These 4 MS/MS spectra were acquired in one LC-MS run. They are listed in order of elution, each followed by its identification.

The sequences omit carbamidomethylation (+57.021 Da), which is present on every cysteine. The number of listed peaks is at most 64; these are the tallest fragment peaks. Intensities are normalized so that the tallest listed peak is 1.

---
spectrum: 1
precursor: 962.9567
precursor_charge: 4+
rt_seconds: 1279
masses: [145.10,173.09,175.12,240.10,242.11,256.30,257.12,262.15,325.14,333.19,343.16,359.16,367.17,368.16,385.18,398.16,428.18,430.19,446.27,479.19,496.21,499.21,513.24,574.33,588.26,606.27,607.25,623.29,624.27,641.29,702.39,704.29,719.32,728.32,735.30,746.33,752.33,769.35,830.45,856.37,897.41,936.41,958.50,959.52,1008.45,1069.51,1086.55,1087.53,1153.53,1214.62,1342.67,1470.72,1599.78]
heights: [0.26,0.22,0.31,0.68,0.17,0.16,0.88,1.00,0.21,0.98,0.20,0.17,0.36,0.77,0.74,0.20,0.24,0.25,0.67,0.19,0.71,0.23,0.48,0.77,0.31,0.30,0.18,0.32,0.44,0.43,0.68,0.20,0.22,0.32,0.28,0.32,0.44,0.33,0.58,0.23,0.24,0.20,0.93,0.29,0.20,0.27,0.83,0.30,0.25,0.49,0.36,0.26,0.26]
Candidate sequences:
1. TASTSSAASPSSSSSSVQQQQQQQQQQQQQQQLASR	90%
PTMs: none; Precursor mass error: +1.6 ppm; Precursor neutral mass: 3847.798 Da
Peaks accounted for: 145.10: a2; 173.09: b2; 175.12: y1; 242.11: b3-18; 257.12: internal QQ; 262.15: y2; 333.19: y3; 343.16: b4-18; 385.18: internal QQQ; 430.19: b5-18; 446.27: y4; 513.24: internal QQQQ; 574.33: y5; 588.26: b7-18; 606.27: b7; 702.39: y6; 746.33: b9-18; 830.45: y7; 958.50: y8; 1086.55: y9; 1214.62: y10; 1342.67: y11; 1470.72: y12

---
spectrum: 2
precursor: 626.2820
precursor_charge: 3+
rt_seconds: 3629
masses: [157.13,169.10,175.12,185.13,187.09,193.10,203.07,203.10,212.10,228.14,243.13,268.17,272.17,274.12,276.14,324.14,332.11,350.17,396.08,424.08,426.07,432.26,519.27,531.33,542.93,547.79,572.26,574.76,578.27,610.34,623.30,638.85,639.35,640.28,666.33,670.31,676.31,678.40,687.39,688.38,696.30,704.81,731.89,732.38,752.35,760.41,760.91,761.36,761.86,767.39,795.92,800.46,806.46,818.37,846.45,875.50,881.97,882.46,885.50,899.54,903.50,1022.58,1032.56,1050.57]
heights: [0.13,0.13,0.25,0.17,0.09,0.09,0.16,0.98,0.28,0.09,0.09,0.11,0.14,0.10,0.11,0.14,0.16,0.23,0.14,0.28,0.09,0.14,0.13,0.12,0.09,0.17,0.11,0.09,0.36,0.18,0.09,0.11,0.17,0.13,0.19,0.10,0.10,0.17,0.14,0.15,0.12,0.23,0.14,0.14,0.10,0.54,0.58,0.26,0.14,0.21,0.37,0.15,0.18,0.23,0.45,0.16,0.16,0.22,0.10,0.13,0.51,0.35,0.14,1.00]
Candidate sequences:
1. GSPNIEMDEHTFMVNR	90%
PTMs: none; Precursor mass error: -0.1 ppm; Precursor neutral mass: 1875.824 Da
Peaks accounted for: 175.12: y1; 519.27: y4; 574.76: y9^2+; 578.27: y14^3+; 640.28: y10^2+; 666.33: y5; 704.81: y11^2+; 752.35: y12-18^2+; 767.39: y6; 818.37: y13^2+

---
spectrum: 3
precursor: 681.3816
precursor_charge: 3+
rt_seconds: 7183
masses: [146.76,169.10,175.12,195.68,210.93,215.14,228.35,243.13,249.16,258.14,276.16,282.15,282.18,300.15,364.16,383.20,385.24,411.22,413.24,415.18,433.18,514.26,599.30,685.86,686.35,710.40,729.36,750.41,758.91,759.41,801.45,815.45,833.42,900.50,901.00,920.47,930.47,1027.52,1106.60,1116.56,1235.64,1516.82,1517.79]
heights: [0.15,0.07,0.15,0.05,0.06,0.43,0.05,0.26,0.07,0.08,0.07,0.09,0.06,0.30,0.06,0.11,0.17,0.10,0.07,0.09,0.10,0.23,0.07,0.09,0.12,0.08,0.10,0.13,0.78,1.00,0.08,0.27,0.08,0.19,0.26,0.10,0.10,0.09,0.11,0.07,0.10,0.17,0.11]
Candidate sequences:
1. LEGIIPALETSHALAHLEK	90%
PTMs: none; Precursor mass error: +1.1 ppm; Precursor neutral mass: 2041.123 Da
Peaks accounted for: 169.10: internal PA; 215.14: a2; 243.13: b2; 258.14: y2-18; 276.16: y2; 282.15: b3-18; 282.18: internal IPA; 300.15: b3; 385.24: a4; 411.22: internal PALE; 413.24: b4; 599.30: internal PALETS; 750.41: y14-17^2+; 758.91: b15^2+; 759.41: b15^2+ 13C; 815.45: y15^2+; 900.50: y17^2+; 901.00: y17^2+ 13C; 1106.60: y10; 1235.64: y11; 1516.82: b15

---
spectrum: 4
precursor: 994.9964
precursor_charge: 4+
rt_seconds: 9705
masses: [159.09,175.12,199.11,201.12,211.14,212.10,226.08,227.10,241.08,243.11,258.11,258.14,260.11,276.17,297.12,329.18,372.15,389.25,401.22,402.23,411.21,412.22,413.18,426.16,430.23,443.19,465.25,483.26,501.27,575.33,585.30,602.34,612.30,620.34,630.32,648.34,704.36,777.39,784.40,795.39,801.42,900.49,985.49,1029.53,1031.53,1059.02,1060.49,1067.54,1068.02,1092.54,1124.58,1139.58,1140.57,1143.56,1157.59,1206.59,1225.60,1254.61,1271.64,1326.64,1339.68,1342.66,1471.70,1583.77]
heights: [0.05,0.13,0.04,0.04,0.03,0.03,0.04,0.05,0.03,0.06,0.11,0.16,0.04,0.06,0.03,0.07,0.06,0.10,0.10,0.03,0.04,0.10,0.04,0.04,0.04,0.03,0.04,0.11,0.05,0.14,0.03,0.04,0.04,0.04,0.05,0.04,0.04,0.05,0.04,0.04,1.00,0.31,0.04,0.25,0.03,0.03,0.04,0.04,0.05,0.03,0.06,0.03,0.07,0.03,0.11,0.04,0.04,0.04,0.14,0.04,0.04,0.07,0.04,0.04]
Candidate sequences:
1. SGLATAFFNDGNTSLARPLAELMQEANQEVPEWLTR	99%
PTMs: none; Precursor mass error: +3.5 ppm; Precursor neutral mass: 3975.956 Da
Peaks accounted for: 159.09: W immonium; 175.12: y1; 199.11: internal PE-28; 201.12: internal SL; 211.14: internal PL; 227.10: internal PE; 243.11: internal NQ; 258.11: internal QE; 258.14: b3; 260.11: internal MQ; 276.17: y2; 329.18: b4; 372.15: internal NQE; 389.25: y3; 401.22: y6^2+; 412.22: b5-18; 413.18: internal PEW; 430.23: b5; 443.19: internal QEAN; 483.26: b6-18; 501.27: b6; 575.33: y4; 620.34: a7; 630.32: b7-18; 648.34: b7; 704.36: y5; 777.39: b8-18; 784.40: y6-17; 795.39: b8; 801.42: y6; 900.49: y7; 1029.53: y8; 1059.02: b21-17^2+; 1067.54: b21^2+; 1139.58: y9-18; 1140.57: y9-17; 1157.59: y9; 1254.61: y10-17; 1271.64: y10; 1342.66: y11; 1471.70: y12

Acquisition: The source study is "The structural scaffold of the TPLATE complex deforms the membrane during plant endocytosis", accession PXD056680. The sample was prepared from Arabidopsis thaliana. The enzyme used for digestion was trypsin.